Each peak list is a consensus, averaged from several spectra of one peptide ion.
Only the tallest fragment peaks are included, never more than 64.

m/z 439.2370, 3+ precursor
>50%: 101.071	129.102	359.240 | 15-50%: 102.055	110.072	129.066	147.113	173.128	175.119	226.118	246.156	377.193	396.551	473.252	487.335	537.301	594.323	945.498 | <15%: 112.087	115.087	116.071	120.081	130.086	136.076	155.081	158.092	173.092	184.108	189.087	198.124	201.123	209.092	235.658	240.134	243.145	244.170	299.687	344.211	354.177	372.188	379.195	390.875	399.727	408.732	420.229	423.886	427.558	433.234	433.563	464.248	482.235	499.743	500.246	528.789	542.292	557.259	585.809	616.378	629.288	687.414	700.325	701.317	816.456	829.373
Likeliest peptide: GANKEEAEKLAR - 99%
Share of listed intensity explained: 63%; Bond coverage: 11 of 11; Species: Escherichia coli
Identified fragments: 101.071 [a2], 102.055 [immonium E], 112.087 [immonium R-NH3], 129.066 [b2], 158.092 [y1-NH3], 175.119 [y1], 235.658 [y4-NH3(2+)], 243.145 [int NK], 244.170 [y4(2+)], 246.156 [y2], 299.687 [y5-H2O(2+)], 344.211 [y6(2+)], 354.177 [b4-NH3], 359.240 [y3], 372.188 [int NKE], 396.551 [y10(3+)], 399.727 [y7-H2O(2+)], 408.732 [y7(2+)], 420.229 [y11(3+)], 433.234 [precursor-H2O(3+)], 433.563 [precursor-NH3(3+)], 464.248 [y8-H2O(2+)], 473.252 [y8(2+)], 482.235 [b5-H2O], 487.335 [y4], 500.246 [b5], 528.789 [y9-NH3(2+)], 537.301 [y9(2+)], 585.809 [y10-NH3(2+)], 594.323 [y10(2+)], 616.378 [y5], 629.288 [b6], 687.414 [y6], 700.325 [b7], 701.317 [b7 iso1], 816.456 [y7], 829.373 [b8], 945.498 [y8]

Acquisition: Sample species: Escherichia coli. For these spectra the fragmentation method was HCD.